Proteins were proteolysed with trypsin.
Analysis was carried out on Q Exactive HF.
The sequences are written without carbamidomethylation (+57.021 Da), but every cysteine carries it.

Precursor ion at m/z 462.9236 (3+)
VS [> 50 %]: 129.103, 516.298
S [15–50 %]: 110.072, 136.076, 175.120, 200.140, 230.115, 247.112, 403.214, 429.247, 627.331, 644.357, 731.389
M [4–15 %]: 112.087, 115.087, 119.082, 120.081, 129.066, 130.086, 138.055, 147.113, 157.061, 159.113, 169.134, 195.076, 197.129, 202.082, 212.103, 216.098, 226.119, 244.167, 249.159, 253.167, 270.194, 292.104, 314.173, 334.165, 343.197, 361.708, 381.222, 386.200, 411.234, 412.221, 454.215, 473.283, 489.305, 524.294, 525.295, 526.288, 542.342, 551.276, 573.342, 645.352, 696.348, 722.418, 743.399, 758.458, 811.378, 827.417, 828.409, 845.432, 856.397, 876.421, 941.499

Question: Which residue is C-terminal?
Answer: That is methionine (M).

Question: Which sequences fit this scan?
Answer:
- AKTQINSQLRPM, near certain, 98%

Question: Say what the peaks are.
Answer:
112.087 → Imm-R-NH3
200.140 → b2
247.112 → y2
343.197 → internal-TQI
403.214 → y3
411.234 → b4-H2O
412.221 → b4-NH3
429.247 → b4
516.298 → y4
627.331 → y5-NH3
644.357 → y5
731.389 → y6
827.417 → y7-H2O
828.409 → y7-NH3
845.432 → y7
941.499 → y8-NH3

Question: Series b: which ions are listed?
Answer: b2 and b4.